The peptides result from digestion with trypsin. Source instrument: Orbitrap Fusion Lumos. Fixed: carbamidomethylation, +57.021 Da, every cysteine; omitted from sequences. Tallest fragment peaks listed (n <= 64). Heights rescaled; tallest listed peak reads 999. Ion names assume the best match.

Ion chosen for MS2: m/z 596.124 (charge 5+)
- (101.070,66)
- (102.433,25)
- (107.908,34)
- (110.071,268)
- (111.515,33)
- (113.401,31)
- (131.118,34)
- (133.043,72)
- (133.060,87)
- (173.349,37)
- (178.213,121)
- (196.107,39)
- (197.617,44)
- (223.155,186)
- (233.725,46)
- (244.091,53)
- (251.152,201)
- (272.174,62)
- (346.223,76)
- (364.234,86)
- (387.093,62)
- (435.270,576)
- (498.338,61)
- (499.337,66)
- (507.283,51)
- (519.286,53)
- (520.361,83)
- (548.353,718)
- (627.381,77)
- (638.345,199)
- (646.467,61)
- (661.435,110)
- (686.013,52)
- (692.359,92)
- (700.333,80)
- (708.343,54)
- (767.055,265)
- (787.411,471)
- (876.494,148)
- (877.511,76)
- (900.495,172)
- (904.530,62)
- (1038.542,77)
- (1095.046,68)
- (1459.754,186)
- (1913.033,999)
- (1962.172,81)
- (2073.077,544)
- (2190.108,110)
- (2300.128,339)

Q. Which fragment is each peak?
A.
| m/z | ion |
|---|---|
| 272.17 | y2 |
| 498.34 | y4 |
| 627.38 | y5 |
| 787.41 | y6 |
| 900.50 | y7 |
| 519.29 | y8^2+ |
| 1459.75 | y12 |
| 1913.03 | y16 |
| 638.35 | y16^3+ |
| 2073.08 | y17 |
| 251.15 | b2 |
| 364.23 | b3 |
| 435.27 | b4 |
| 548.35 | b5 |
| 661.44 | b6 |
| 904.53 | b8 |
| 346.22 | b3-18 |
| 223.16 | a2 |
| 520.36 | a5 |
| 244.09 | int. QD |
| 101.07 | immonium Q |
| 110.07 | immonium H |
| 133.04 | immonium C(cam) |

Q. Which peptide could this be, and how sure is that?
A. HILAILQDCPSLRPPIDHLCELLPR - 99%

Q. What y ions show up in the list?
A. y2, y4, y5, y6, y7, y8, y12, y16 and y17.

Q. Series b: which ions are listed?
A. b2, b3, b4, b5, b6 and b8.

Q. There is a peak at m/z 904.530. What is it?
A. The ion at m/z 904.530 is b8, corresponding to the first 8 residues (HILAILQD), charge 1+.

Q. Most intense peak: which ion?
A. m/z 1913.033: y16, the last 16 residues (PSLRPPIDHLCELLPR), charge 1+.